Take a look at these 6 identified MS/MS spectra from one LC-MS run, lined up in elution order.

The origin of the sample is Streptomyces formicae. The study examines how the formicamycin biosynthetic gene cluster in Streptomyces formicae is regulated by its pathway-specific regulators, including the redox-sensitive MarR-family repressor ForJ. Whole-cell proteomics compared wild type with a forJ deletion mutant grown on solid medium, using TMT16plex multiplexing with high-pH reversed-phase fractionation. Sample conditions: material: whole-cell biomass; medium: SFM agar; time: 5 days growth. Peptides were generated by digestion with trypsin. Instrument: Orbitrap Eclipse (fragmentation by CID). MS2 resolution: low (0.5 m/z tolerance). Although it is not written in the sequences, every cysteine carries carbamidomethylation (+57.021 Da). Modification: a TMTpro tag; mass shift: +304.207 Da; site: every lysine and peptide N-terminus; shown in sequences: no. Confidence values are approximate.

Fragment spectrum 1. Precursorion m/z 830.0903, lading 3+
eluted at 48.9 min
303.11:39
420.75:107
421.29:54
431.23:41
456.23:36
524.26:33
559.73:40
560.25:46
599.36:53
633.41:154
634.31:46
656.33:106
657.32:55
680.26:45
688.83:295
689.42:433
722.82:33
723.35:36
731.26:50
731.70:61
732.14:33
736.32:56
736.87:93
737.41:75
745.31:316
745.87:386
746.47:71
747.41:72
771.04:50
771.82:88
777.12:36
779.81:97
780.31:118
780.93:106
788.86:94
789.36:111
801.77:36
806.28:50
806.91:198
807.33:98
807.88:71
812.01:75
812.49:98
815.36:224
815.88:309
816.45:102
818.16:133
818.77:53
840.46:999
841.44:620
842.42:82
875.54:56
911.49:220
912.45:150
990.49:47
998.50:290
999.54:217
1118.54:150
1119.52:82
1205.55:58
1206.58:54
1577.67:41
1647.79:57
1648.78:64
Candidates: {"GSAINQDGASNGLSAPSGPAQQR via the M+1 peak": "98%"}
Identified fragments:
303.11:39 (y2)
420.75:107 (y8++)
421.29:54 (a2)
431.23:41 (n/a)
456.23:36 (y9++)
524.26:33 (n/a)
559.73:40 (n/a)
560.25:46 (n/a)
599.36:53 (y5)
633.41:154 (b4)
634.31:46 (b4 iso1)
656.33:106 (y6)
657.32:55 (y6 iso1)
680.26:45 (n/a)
688.83:295 (b12++)
689.42:433 (n/a)
722.82:33 (n/a)
723.35:36 (n/a)
731.26:50 (n/a)
731.70:61 (n/a)
732.14:33 (n/a)
736.32:56 (b13-H2O++)
736.87:93 (n/a)
737.41:75 (n/a)
745.31:316 (n/a)
745.87:386 (b13++)
746.47:71 (n/a)
747.41:72 (b5)
771.04:50 (n/a)
771.82:88 (n/a)
777.12:36 (n/a)
779.81:97 (b14-H2O++)
780.31:118 (n/a)
780.93:106 (n/a)
788.86:94 (n/a)
789.36:111 (b14++)
801.77:36 (n/a)
806.28:50 (n/a)
806.91:198 (y17++)
807.33:98 (n/a)
807.88:71 (n/a)
812.01:75 (n/a)
812.49:98 (n/a)
815.36:224 (n/a)
815.88:309 (b15-H2O++)
816.45:102 (n/a)
818.16:133 (n/a)
818.77:53 (n/a)
840.46:999 (y8)
841.44:620 (y8 iso1)
842.42:82 (n/a)
875.54:56 (b6)
911.49:220 (y9)
912.45:150 (y9 iso1)
990.49:47 (b7)
998.50:290 (y10)
999.54:217 (y10 iso1)
1118.54:150 (b9)
1119.52:82 (b9 iso1)
1205.55:58 (b10)
1206.58:54 (b10 iso1)
1577.67:41 (n/a)
1647.79:57 (b15)
1648.78:64 (b15 iso1)

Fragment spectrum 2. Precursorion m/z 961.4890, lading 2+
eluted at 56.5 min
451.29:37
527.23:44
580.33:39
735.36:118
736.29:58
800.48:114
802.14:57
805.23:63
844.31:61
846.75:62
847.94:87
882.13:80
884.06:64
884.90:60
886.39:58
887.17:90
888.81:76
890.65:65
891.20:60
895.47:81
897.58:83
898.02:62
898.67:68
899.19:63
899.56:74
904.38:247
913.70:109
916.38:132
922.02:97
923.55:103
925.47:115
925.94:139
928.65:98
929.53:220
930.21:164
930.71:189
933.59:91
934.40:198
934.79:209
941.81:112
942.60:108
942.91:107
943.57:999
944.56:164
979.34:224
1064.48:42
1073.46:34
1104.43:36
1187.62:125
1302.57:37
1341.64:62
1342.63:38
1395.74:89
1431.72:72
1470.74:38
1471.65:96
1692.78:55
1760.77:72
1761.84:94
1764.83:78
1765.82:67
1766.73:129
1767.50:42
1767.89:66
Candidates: {"ADEDLESGGYEK via the M+1 peak": "85%", "anything else": "15%"}
Identified fragments:
451.29:37 (y1)
527.23:44 (n/a)
580.33:39 (y2)
735.36:118 (b4)
736.29:58 (b4 iso1)
800.48:114 (y4)
802.14:57 (n/a)
805.23:63 (n/a)
844.31:61 (n/a)
846.75:62 (n/a)
847.94:87 (n/a)
882.13:80 (n/a)
884.06:64 (n/a)
884.90:60 (n/a)
886.39:58 (n/a)
887.17:90 (n/a)
888.81:76 (n/a)
890.65:65 (n/a)
891.20:60 (n/a)
895.47:81 (n/a)
897.58:83 (n/a)
898.02:62 (n/a)
898.67:68 (n/a)
899.19:63 (n/a)
899.56:74 (n/a)
904.38:247 (n/a)
913.70:109 (n/a)
916.38:132 (n/a)
922.02:97 (n/a)
923.55:103 (n/a)
925.47:115 (n/a)
925.94:139 (n/a)
928.65:98 (n/a)
929.53:220 (n/a)
930.21:164 (n/a)
930.71:189 (n/a)
933.59:91 (n/a)
934.40:198 (n/a)
934.79:209 (n/a)
941.81:112 (n/a)
942.60:108 (n/a)
942.91:107 (n/a)
943.57:999 (n/a)
944.56:164 (n/a)
979.34:224 (n/a)
1064.48:42 (b7)
1073.46:34 (y7)
1104.43:36 (n/a)
1187.62:125 (n/a)
1302.57:37 (n/a)
1341.64:62 (b10)
1342.63:38 (b10 iso1)
1395.74:89 (n/a)
1431.72:72 (n/a)
1470.74:38 (b11)
1471.65:96 (n/a)
1692.78:55 (n/a)
1760.77:72 (n/a)
1761.84:94 (n/a)
1764.83:78 (n/a)
1765.82:67 (n/a)
1766.73:129 (n/a)
1767.50:42 (n/a)
1767.89:66 (n/a)

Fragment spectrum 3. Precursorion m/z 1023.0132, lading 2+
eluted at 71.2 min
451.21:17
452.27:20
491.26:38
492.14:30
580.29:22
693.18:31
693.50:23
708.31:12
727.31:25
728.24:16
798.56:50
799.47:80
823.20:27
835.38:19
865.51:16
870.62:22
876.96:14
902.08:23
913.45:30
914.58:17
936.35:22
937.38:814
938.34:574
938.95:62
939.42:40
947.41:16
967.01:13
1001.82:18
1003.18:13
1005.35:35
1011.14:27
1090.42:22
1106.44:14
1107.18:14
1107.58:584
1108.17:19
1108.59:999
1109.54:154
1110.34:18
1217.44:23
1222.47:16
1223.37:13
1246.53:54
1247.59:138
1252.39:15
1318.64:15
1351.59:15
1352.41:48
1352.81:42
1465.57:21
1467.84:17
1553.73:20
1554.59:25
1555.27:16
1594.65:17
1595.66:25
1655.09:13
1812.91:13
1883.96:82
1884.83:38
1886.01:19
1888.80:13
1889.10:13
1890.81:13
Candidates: {"WSDEDPPDAFEK via the M+1 peak": "99%"}
Identified fragments:
451.21:17 (n/a)
452.27:20 (n/a)
491.26:38 (b1)
492.14:30 (n/a)
580.29:22 (y2)
693.18:31 (b3)
693.50:23 (n/a)
708.31:12 (n/a)
727.31:25 (y3)
728.24:16 (n/a)
798.56:50 (y4)
799.47:80 (n/a)
823.20:27 (n/a)
835.38:19 (n/a)
865.51:16 (n/a)
870.62:22 (n/a)
876.96:14 (n/a)
902.08:23 (n/a)
913.45:30 (y5)
914.58:17 (y5 iso1)
936.35:22 (n/a)
937.38:814 (b5)
938.34:574 (b5 iso1)
938.95:62 (n/a)
939.42:40 (n/a)
947.41:16 (n/a)
967.01:13 (n/a)
1001.82:18 (n/a)
1003.18:13 (n/a)
1005.35:35 (n/a)
1011.14:27 (n/a)
1090.42:22 (n/a)
1106.44:14 (n/a)
1107.18:14 (n/a)
1107.58:584 (y7)
1108.17:19 (n/a)
1108.59:999 (n/a)
1109.54:154 (n/a)
1110.34:18 (n/a)
1217.44:23 (n/a)
1222.47:16 (n/a)
1223.37:13 (n/a)
1246.53:54 (b8)
1247.59:138 (n/a)
1252.39:15 (n/a)
1318.64:15 (n/a)
1351.59:15 (n/a)
1352.41:48 (n/a)
1352.81:42 (n/a)
1465.57:21 (n/a)
1467.84:17 (n/a)
1553.73:20 (n/a)
1554.59:25 (n/a)
1555.27:16 (n/a)
1594.65:17 (n/a)
1595.66:25 (n/a)
1655.09:13 (n/a)
1812.91:13 (n/a)
1883.96:82 (n/a)
1884.83:38 (n/a)
1886.01:19 (n/a)
1888.80:13 (n/a)
1889.10:13 (n/a)
1890.81:13 (n/a)

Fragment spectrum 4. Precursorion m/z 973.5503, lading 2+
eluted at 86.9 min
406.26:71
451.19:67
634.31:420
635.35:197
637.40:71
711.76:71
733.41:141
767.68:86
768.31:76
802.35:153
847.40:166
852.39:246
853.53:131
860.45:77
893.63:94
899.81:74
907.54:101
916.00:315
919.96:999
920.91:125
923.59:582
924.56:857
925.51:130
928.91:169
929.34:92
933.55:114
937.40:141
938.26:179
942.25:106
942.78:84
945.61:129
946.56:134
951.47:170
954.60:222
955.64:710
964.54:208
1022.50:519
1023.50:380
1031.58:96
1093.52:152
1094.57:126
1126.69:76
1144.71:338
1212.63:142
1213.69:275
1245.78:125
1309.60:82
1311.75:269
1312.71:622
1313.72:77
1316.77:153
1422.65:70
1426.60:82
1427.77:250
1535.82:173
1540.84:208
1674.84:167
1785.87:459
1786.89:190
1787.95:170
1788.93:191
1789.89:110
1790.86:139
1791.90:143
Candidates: {"TLDVSSDAPLSAVLPR via the M+1 peak": "85%", "anything else": "15%"}
Identified fragments:
406.26:71 (b1)
451.19:67 (n/a)
634.31:420 (b3)
635.35:197 (b3 iso1)
637.40:71 (n/a)
711.76:71 (n/a)
733.41:141 (b4)
767.68:86 (n/a)
768.31:76 (n/a)
802.35:153 (b5-H2O)
847.40:166 (n/a)
852.39:246 (y8)
853.53:131 (y8 iso1)
860.45:77 (n/a)
893.63:94 (n/a)
899.81:74 (n/a)
907.54:101 (b6)
916.00:315 (n/a)
919.96:999 (n/a)
920.91:125 (n/a)
923.59:582 (y9)
924.56:857 (n/a)
925.51:130 (n/a)
928.91:169 (n/a)
929.34:92 (n/a)
933.55:114 (n/a)
937.40:141 (n/a)
938.26:179 (n/a)
942.25:106 (n/a)
942.78:84 (n/a)
945.61:129 (n/a)
946.56:134 (n/a)
951.47:170 (n/a)
954.60:222 (n/a)
955.64:710 (n/a)
964.54:208 (n/a)
1022.50:519 (b7)
1023.50:380 (b7 iso1)
1031.58:96 (n/a)
1093.52:152 (b8)
1094.57:126 (b8 iso1)
1126.69:76 (n/a)
1144.71:338 (n/a)
1212.63:142 (y12)
1213.69:275 (n/a)
1245.78:125 (n/a)
1309.60:82 (n/a)
1311.75:269 (y13)
1312.71:622 (n/a)
1313.72:77 (n/a)
1316.77:153 (n/a)
1422.65:70 (n/a)
1426.60:82 (y14)
1427.77:250 (n/a)
1535.82:173 (n/a)
1540.84:208 (n/a)
1674.84:167 (n/a)
1785.87:459 (n/a)
1786.89:190 (n/a)
1787.95:170 (n/a)
1788.93:191 (n/a)
1789.89:110 (n/a)
1790.86:139 (n/a)
1791.90:143 (n/a)

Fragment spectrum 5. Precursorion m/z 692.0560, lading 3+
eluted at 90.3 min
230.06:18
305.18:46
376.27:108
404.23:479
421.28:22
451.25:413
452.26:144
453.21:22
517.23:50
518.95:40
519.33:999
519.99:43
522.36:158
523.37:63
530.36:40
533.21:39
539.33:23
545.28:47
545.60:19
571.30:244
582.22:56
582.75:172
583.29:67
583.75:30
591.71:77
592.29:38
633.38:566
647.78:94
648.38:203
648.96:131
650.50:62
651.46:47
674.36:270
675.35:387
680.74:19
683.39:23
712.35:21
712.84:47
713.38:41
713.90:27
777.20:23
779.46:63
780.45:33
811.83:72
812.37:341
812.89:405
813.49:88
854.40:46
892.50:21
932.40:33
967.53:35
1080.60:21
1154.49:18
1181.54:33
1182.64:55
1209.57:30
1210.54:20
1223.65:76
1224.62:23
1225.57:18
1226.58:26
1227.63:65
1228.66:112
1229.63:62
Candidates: {"FSPVMESVIEQAK via the M+1 peak": "98%"}
Identified fragments:
230.06:18 (n/a)
305.18:46 (n/a)
376.27:108 (n/a)
404.23:479 (n/a)
421.28:22 (n/a)
451.25:413 (y1)
452.26:144 (n/a)
453.21:22 (n/a)
517.23:50 (n/a)
518.95:40 (n/a)
519.33:999 (n/a)
519.99:43 (n/a)
522.36:158 (y2)
523.37:63 (y2 iso1)
530.36:40 (n/a)
533.21:39 (n/a)
539.33:23 (b2)
545.28:47 (n/a)
545.60:19 (n/a)
571.30:244 (n/a)
582.22:56 (n/a)
582.75:172 (b8-H2O++ or b8-NH3++)
583.29:67 (n/a)
583.75:30 (n/a)
591.71:77 (n/a)
592.29:38 (n/a)
633.38:566 (y3-NH3)
647.78:94 (b9++)
648.38:203 (n/a)
648.96:131 (n/a)
650.50:62 (y3)
651.46:47 (n/a)
674.36:270 (n/a)
675.35:387 (n/a)
680.74:19 (n/a)
683.39:23 (n/a)
712.35:21 (b10++)
712.84:47 (n/a)
713.38:41 (n/a)
713.90:27 (n/a)
777.20:23 (n/a)
779.46:63 (y4)
780.45:33 (y4 iso1)
811.83:72 (n/a)
812.37:341 (b12++)
812.89:405 (n/a)
813.49:88 (n/a)
854.40:46 (n/a)
892.50:21 (y5)
932.40:33 (n/a)
967.53:35 (n/a)
1080.60:21 (n/a)
1154.49:18 (n/a)
1181.54:33 (b8)
1182.64:55 (n/a)
1209.57:30 (n/a)
1210.54:20 (n/a)
1223.65:76 (n/a)
1224.62:23 (n/a)
1225.57:18 (n/a)
1226.58:26 (n/a)
1227.63:65 (n/a)
1228.66:112 (n/a)
1229.63:62 (n/a)

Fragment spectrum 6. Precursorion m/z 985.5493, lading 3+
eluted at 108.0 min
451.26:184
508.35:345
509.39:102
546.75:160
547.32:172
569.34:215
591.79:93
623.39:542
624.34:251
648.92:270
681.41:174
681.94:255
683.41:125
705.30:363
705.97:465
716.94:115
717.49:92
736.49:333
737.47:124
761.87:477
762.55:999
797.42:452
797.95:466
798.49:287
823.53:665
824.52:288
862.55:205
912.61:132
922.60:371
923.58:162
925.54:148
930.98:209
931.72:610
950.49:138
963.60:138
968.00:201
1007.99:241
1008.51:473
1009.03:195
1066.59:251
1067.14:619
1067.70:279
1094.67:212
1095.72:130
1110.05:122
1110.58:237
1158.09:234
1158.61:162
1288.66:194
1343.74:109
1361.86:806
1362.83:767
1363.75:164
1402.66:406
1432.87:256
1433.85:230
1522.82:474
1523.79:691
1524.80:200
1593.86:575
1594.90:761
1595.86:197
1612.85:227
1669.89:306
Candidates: {"SAEAGAATFADLIAPAVTAVSLN[Deamidated]GK": "98%"}
Identified fragments:
451.26:184 (y1)
508.35:345 (y2)
509.39:102 (y2 iso1)
546.75:160 (n/a)
547.32:172 (n/a)
569.34:215 (n/a)
591.79:93 (n/a)
623.39:542 (y3)
624.34:251 (y3 iso1)
648.92:270 (n/a)
681.41:174 (y11++)
681.94:255 (n/a)
683.41:125 (n/a)
705.30:363 (b12++)
705.97:465 (n/a)
716.94:115 (y12++)
717.49:92 (n/a)
736.49:333 (y4)
737.47:124 (y4 iso1)
761.87:477 (b13++)
762.55:999 (n/a)
797.42:452 (b14++)
797.95:466 (n/a)
798.49:287 (n/a)
823.53:665 (y5)
824.52:288 (y5 iso1)
862.55:205 (b7)
912.61:132 (n/a)
922.60:371 (y6)
923.58:162 (y6 iso1)
925.54:148 (n/a)
930.98:209 (b17++)
931.72:610 (n/a)
950.49:138 (n/a)
963.60:138 (b8)
968.00:201 (n/a)
1007.99:241 (n/a)
1008.51:473 (n/a)
1009.03:195 (n/a)
1066.59:251 (b20++)
1067.14:619 (n/a)
1067.70:279 (n/a)
1094.67:212 (y8)
1095.72:130 (y8 iso1)
1110.05:122 (b21++)
1110.58:237 (b9)
1158.09:234 (n/a)
1158.61:162 (n/a)
1288.66:194 (n/a)
1343.74:109 (y11-H2O)
1361.86:806 (y11)
1362.83:767 (y11 iso1)
1363.75:164 (n/a)
1402.66:406 (n/a)
1432.87:256 (y12)
1433.85:230 (y12 iso1)
1522.82:474 (b13)
1523.79:691 (n/a)
1524.80:200 (n/a)
1593.86:575 (b14)
1594.90:761 (n/a)
1595.86:197 (n/a)
1612.85:227 (n/a)
1669.89:306 (n/a)